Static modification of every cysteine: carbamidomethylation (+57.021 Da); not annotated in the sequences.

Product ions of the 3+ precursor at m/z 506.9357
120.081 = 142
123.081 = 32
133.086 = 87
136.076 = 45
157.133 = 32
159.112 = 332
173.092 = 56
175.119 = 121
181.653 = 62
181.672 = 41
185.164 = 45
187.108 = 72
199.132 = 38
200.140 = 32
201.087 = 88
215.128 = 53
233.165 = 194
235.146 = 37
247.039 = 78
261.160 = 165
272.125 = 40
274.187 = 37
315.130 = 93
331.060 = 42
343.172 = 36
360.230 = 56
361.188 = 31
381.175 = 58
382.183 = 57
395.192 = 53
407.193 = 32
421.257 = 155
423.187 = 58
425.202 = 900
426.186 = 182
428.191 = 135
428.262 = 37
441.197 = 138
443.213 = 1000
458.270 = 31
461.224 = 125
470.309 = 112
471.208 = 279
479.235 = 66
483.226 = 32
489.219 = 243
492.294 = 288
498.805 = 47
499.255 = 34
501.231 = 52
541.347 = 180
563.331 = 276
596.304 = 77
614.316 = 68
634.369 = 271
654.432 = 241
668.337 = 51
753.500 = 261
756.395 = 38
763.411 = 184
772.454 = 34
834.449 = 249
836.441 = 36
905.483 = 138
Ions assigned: 175.119 = y1; 274.187 = y2; 421.257 = y3; 492.294 = y4; 563.331 = y5; 634.369 = y6; 763.411 = y7; 834.449 = y8; 905.483 = y9; 187.108 = b2; 501.231 = b5; 614.316 = b6; 756.395 = b8; 596.304 = b6-H2O; 159.112 = a2; 272.125 = int(AAE); 315.130 = int(AEN); 361.188 = int(AAAF); 120.081 = Imm-F
Call: SVAENLAAEAAAFVR
ID confidence: secure, 99%
Modified residues: none
Molecular formula: C66H107N19O22
Calculated mass: 1517.7838 Da
Matched intensity: 32%
Bond coverage: 11 of 14
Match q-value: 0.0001
Protein: Inositol-1-monophosphatase SuhB (suhB, P9WKI9)
Protein positions: 13-27
Taxon: Mycobacterium tuberculosis
Observed mass: 1517.785 Da

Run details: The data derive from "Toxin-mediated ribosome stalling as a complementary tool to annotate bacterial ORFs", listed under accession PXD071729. The sample analysed here came from Mycobacterium tuberculosis H37Rv. Digestion protease: trypsin. Spectra were acquired on Orbitrap Eclipse.